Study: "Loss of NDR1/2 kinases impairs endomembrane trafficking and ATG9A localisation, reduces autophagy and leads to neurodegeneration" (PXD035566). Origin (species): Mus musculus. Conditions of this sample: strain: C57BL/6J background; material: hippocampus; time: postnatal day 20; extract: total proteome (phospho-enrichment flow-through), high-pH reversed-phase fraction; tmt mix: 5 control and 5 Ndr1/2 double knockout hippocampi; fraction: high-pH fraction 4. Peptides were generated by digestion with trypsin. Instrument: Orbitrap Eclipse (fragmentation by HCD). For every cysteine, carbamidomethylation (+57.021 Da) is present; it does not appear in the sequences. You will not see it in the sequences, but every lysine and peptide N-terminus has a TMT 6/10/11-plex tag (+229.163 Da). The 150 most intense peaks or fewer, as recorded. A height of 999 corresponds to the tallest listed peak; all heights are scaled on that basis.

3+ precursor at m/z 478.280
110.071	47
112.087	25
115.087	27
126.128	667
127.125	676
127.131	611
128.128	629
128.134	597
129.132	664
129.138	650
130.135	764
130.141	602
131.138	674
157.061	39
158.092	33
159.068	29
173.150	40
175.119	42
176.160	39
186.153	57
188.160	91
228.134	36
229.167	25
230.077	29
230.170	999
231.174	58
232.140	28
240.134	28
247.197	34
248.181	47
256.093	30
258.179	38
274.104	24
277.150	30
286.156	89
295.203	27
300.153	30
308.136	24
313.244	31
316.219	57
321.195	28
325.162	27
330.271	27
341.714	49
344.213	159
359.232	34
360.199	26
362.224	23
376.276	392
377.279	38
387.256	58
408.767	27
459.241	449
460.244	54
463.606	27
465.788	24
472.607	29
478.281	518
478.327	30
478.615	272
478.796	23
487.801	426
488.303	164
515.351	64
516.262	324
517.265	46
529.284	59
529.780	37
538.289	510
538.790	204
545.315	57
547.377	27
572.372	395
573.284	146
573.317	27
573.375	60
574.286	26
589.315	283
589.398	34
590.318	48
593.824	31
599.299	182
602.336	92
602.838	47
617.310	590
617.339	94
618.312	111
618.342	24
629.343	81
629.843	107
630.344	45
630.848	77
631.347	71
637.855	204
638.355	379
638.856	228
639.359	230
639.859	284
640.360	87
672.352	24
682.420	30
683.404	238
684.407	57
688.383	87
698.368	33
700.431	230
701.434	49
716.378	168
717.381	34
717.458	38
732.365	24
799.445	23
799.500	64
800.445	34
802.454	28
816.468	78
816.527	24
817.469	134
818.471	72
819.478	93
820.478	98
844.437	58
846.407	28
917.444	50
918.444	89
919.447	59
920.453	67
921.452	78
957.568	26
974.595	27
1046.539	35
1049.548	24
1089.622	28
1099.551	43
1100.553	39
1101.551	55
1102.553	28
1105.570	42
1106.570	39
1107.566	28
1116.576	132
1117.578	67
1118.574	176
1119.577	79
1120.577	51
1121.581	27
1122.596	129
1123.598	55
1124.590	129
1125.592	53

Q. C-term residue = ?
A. Lysine [K].

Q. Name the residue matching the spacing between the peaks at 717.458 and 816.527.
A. Subtraction gives 99.069, which matches the residue mass of valine (V) (99.068).

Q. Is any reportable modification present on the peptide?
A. Modifications to report: none.

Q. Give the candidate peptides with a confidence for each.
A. NDGTVQGRK
Match probability: 99%

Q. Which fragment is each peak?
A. y1 = 376.28, y3 = 589.40, y3++ = 295.20, y4 = 717.46, y4++ = 359.23, y5 = 816.53, y5++ = 408.77, y7 = 974.60, y7++ = 487.80, y8 = 1089.62, y8++ = 545.32, b1 = 344.21, b2 = 459.24, b3 = 516.26, b4 = 617.31, b5 = 716.38, b6 = 844.44, b8++ = 529.28, y2-NH3 = 515.35, y2-NH3++ = 258.18, y3-NH3 = 572.37, y4-NH3 = 700.43, y5-NH3 = 799.50, y7-NH3 = 957.57, b4-H2O = 599.30, b5-H2O = 698.37, a1 = 316.22, a4 = 589.32, a5 = 688.38, prec-NH3+++ = 472.61, prec+++ = 478.28, internal DGT-H2O = 256.09, internal DGT = 274.10, R-NH3 immonium = 112.09, whole tag = 230.17, reporter = 126.13, reporter = 127.13, reporter = 127.13, reporter = 128.13, reporter = 128.13, reporter = 129.13, reporter = 129.14, reporter = 130.14, reporter = 130.14, reporter = 131.14, whole tag isotope = 231.17, y1 isotope = 377.28, b2 isotope = 460.24, prec+++ isotope = 478.62, y7++ isotope = 488.30, b3 isotope = 517.27, y3-NH3 isotope = 573.38, a4 isotope = 590.32, b4 isotope = 618.31, y4-NH3 isotope = 701.43, b5 isotope = 717.38

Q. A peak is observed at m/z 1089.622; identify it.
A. The peak at m/z 1089.622 comes from y8, that is, the last 8 residues (DGTVQGRK), charge 1+.

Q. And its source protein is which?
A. Dynactin subunit 1 (Dctn1, O08788), residues 69 to 77.

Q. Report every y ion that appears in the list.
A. y1, y3, y4, y5, y7 and y8.